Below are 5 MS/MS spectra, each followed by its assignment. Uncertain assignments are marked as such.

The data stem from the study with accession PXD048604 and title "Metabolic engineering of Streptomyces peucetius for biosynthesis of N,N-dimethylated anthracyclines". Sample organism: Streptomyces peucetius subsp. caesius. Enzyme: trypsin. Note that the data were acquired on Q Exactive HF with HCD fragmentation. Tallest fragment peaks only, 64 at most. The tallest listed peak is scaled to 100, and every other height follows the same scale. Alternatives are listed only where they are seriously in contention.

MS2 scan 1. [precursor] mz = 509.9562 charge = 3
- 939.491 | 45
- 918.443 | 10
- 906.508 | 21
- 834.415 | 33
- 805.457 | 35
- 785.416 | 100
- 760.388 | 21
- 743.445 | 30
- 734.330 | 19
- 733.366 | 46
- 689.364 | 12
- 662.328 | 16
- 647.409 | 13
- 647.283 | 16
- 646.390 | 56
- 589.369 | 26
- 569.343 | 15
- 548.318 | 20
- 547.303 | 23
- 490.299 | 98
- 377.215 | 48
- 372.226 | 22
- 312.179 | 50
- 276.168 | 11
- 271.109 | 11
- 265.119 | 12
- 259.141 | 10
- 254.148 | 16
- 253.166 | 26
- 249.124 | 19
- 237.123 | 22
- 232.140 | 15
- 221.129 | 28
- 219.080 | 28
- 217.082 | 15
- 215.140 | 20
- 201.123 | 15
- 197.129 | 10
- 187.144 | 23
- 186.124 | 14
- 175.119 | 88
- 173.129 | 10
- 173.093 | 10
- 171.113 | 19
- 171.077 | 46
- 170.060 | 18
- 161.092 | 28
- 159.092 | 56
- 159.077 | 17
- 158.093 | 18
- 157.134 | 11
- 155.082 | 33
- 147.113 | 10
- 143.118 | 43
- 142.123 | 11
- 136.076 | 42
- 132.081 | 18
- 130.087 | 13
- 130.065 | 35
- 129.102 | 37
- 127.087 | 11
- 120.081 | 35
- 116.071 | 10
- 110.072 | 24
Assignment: [+57.0215]-LRLETDPGVLTTR - toss-up / LRLE[+57.0215]TDPGVLTTR - long shot
The fragments leave the site open.
Fragment annotation (first sequence):
mz,ion
143.118,a1
158.093,y1-NH3
171.113,b1
175.119,y1
259.141,y2-NH3
276.168,y2
372.226,y7^2+
377.215,y3
490.299,y4
569.343,b4
589.369,y5
646.390,y6
743.445,y7
785.416,b6
939.491,b8

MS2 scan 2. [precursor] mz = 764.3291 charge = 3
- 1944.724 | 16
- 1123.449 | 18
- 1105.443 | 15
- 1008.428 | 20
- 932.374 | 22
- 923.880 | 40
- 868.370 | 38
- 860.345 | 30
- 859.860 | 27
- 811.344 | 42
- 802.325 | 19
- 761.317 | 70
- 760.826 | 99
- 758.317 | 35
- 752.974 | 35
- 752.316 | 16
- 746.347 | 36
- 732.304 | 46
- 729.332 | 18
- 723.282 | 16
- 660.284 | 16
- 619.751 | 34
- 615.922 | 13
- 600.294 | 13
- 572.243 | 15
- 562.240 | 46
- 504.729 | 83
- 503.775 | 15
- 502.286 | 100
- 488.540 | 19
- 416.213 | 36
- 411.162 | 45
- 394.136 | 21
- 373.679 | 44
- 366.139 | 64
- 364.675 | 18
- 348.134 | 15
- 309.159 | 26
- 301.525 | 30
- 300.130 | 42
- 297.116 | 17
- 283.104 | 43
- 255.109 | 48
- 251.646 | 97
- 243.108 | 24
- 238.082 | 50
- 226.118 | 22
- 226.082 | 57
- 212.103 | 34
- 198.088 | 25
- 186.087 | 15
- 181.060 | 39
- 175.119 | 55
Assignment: [+57.0215]-QGGQQNTGPQDDFDEDGGGRR - very likely
Fragment annotation:
mz,ion
175.119,y1
186.087,b1
226.082,b2-NH3
226.118,internal-PQ
243.108,b2
251.646,y5^2+
283.104,b3-NH3
300.130,b3
309.159,y6^2+
364.675,y7-H2O^2+
373.679,y7^2+
411.162,b4-NH3
502.286,y5
504.729,y9^2+
562.240,y10^2+
600.294,y6-NH3
619.751,y11^2+
729.332,y7-NH3
732.304,y13^2+
746.347,y7
752.316,y14-NH3^2+
758.317,p-H2O^3+
760.826,y14^2+
811.344,y15^2+
859.860,y16-NH3^2+
868.370,y16^2+
923.880,y17-NH3^2+

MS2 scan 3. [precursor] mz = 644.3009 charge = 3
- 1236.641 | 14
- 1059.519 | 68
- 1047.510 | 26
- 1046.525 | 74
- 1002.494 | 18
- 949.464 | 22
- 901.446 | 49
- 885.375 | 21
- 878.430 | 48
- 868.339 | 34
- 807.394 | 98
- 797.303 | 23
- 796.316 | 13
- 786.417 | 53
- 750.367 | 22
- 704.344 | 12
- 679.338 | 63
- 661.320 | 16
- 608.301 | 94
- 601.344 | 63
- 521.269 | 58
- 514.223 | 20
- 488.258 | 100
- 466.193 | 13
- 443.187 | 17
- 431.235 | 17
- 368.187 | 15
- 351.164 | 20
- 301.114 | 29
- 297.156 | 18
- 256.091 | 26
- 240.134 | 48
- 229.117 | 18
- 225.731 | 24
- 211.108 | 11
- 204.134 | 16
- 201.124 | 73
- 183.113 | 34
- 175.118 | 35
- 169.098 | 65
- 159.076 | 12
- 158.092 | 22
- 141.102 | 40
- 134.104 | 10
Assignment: ADNNVDNAAPAAGAASGTTSR - near certain
Fragment annotation:
mz,ion
141.102,internal-AP-CO
158.092,y1-NH3
159.076,a2
169.098,internal-AP
175.118,y1
240.134,internal-AAP
297.156,internal-PAAG
301.114,b3
443.187,internal-DNNV
514.223,b5
521.269,y5
608.301,y6
661.320,y7-H2O
679.338,y7
750.367,y8
796.316,b8-H2O
797.303,b8-NH3
807.394,y9
868.339,b9-NH3
878.430,y10
885.375,b9
949.464,y11
1046.525,y12

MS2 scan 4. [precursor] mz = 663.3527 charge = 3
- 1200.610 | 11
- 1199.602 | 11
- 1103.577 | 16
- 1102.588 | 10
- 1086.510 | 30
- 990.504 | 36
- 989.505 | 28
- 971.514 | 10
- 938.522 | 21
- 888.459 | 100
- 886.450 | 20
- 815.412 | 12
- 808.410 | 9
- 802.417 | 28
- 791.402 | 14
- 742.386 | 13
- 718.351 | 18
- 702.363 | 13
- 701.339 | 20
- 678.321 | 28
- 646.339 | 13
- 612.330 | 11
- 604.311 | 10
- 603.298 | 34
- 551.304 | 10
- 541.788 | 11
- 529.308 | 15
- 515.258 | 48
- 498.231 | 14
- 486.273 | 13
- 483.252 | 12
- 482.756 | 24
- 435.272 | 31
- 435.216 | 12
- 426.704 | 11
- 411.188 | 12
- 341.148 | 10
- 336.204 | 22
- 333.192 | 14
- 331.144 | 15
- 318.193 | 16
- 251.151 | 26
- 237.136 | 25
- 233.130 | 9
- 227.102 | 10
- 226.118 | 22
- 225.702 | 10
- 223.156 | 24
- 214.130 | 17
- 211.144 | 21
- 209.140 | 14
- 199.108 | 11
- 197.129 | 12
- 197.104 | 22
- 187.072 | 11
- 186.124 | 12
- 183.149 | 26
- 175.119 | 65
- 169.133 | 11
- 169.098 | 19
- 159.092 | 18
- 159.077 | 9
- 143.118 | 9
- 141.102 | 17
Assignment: GRPEFNK[+57.0215]LTPLYPQDR - very likely
Fragment annotation:
mz,ion
175.119,y1
197.104,b2-NH3
214.130,b2
341.148,internal-PQD
435.216,b7-NH3^2+
498.231,y4-NH3
515.258,y4
541.788,b9-H2O^2+
678.321,y5
701.339,b6
791.402,y6
886.450,b7
888.459,y7
989.505,y8
1102.588,y9

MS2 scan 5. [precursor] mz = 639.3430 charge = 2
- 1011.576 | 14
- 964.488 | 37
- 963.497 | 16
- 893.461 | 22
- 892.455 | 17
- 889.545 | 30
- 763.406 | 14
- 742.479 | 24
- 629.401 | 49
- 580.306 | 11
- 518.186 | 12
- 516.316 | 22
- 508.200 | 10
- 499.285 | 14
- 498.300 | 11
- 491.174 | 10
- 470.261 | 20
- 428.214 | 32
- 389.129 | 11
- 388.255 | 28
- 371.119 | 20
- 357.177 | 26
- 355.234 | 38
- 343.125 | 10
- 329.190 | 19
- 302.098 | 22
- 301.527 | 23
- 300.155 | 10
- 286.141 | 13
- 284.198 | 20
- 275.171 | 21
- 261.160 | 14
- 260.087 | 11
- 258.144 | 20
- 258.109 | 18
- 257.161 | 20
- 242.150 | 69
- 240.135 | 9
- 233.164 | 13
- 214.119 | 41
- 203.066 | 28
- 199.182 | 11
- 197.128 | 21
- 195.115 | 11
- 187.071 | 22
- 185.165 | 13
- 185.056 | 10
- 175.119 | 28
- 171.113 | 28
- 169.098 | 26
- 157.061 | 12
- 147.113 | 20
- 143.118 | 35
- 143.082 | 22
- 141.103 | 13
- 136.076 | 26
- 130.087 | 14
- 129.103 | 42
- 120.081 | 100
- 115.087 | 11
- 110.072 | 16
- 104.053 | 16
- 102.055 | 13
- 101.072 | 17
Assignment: SN[+0.9840]GEFLLQIQK - near certain
Fragment annotation:
mz,ion
101.072,imm. Q
102.055,imm. E
120.081,imm. F
129.103,y1-H2O
130.087,y1-NH3
147.113,y1
185.056,b2-H2O
203.066,b2
257.161,y2-H2O
258.144,y2-NH3
260.087,b3
275.171,y2
302.098,internal-N[+0.9840]GE
355.234,internal-LLQ
371.119,b4-H2O
388.255,y3
389.129,b4
498.300,y4-H2O
499.285,y4-NH3
516.316,y4
518.186,b5-H2O
629.401,y5
742.479,y6
889.545,y7